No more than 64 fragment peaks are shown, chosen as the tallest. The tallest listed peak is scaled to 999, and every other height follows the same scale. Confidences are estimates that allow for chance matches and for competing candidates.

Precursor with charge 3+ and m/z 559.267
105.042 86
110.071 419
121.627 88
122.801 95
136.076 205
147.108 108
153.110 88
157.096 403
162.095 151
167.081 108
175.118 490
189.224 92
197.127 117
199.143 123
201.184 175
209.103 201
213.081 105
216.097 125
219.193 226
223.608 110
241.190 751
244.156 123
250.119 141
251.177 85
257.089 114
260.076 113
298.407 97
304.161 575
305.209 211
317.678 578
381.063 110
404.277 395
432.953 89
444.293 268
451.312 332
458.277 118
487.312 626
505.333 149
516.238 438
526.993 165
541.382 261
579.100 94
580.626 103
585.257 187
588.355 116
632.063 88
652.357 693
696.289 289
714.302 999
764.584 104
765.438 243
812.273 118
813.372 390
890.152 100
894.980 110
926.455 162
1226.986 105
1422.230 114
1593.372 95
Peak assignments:
175.118,y1 +R
304.161,y2 +E
516.238,y4 +PD
812.273,y6 +ES(+79.97)
404.277,b1 +(+304.21)-V
505.333,b2 +T
652.357,b3 +M(+15.99)
765.438,b4 +L
585.257,y5-H3PO4
714.302,y6-H3PO4
813.372,y7-H3PO4
926.455,y8-H3PO4
487.312,b2-H2O
588.355,b3-CH4SO
213.081,int. PD
305.209,tag ion
Top hit: (+304.21)-VTM(+15.99)LVES(+79.97)PDER (confident)
Intensity explained: 44% | Bond coverage: 8 of 10 | Measured neutral mass: 1674.779 Da | Order taken from the database: E6-S7, P8-D9

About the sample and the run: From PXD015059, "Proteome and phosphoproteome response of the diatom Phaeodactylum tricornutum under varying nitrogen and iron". Sample organism: Phaeodactylum tricornutum. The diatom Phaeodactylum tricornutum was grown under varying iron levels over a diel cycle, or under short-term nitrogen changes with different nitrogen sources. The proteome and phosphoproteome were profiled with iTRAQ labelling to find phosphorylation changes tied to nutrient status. The data come from LTQ Orbitrap Velos.